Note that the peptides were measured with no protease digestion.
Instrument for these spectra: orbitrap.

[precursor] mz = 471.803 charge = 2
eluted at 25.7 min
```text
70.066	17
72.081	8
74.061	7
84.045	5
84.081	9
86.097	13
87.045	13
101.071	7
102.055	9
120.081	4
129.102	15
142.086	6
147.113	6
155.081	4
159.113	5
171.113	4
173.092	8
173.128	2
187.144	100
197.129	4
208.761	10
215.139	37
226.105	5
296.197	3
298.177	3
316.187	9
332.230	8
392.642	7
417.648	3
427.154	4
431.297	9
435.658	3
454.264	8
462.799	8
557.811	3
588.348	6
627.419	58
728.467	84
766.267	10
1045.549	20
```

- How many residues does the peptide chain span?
  9 amino acid residues.

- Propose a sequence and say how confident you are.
  TITPVVGKK, probability 0.99

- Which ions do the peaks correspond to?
  m/z 147.113: y1+
m/z 332.230: y3+
m/z 431.297: y4+
m/z 627.419: y6+
m/z 728.467: y7+
m/z 215.139: b2+
m/z 316.187: b3+
m/z 129.102: y1-H2O+
m/z 197.129: b2-H2O+
m/z 298.177: b3-H2O+
m/z 74.061: a1+
m/z 187.144: a2+
m/z 462.799: parent-H2O++
m/z 296.197: PVV internal
m/z 70.066: immonium P
m/z 72.081: immonium V
m/z 84.081: immonium K-NH3
m/z 86.097: immonium L/I

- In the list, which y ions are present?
  y1, y3, y4, y6 and y7.

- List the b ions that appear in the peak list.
  b2 and b3.

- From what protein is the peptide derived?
  Chromodomain-helicase-DNA-binding protein 8 (CHD8, Q9HCK8), residues 535 to 543.

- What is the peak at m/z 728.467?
  The peak at m/z 728.467 is the ion y7+, which here means the last 7 residues (TPVVGKK), charge 1+.